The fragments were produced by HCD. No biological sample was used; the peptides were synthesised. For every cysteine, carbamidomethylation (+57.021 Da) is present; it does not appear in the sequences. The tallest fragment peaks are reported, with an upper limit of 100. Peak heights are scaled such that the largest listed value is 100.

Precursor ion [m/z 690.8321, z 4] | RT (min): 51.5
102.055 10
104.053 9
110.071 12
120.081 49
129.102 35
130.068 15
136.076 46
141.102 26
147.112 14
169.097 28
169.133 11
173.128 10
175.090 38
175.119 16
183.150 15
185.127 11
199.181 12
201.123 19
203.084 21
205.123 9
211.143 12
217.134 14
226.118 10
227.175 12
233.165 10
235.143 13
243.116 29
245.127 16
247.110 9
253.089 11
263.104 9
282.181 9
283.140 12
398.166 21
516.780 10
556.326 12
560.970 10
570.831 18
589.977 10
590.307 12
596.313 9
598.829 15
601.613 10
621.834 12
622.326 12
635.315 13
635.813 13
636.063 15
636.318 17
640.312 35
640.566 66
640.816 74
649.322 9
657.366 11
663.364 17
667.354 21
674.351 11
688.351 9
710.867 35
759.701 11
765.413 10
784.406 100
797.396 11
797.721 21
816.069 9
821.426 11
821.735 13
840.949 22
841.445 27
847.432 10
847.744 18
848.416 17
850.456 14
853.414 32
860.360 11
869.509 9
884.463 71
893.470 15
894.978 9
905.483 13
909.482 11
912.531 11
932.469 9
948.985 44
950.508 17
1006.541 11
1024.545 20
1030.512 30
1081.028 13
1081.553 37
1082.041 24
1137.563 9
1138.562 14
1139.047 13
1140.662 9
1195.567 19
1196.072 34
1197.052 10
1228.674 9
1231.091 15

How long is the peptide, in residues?
Number of residues: 23.

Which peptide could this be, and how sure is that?
MAPANDTYESIFSHFREYEIAIR
Conf.: very high, 99%

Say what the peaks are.
y1 at 175.119, y7 at 893.470, y9^2 at 598.829, y10^2 at 667.354, y11^2 at 710.867, y12^2 at 784.406, y13^2 at 840.949, y13^3 at 560.970, y14^2 at 884.463, y14^3 at 589.977, y15^2 at 948.985, y16^2 at 1030.512, y17^2 at 1081.028, y18^2 at 1138.562, y19^2 at 1195.567, y19^3 at 797.396, y20^2 at 1231.091, y21^3 at 853.414, y21^4 at 640.312, b2 at 203.084, y8-NH3^2 at 516.780, y9-NH3^2 at 590.307, a2 at 175.090, int. PAN at 283.140, int. PAND at 398.166, imm. E at 102.055, imm. M at 104.053, imm. H at 110.071, imm. F at 120.081, imm. Y at 136.076, y21^4 13C at 640.566, y21^4 13C2 at 640.816, y13^2 13C at 841.445, y19^2 13C at 1196.072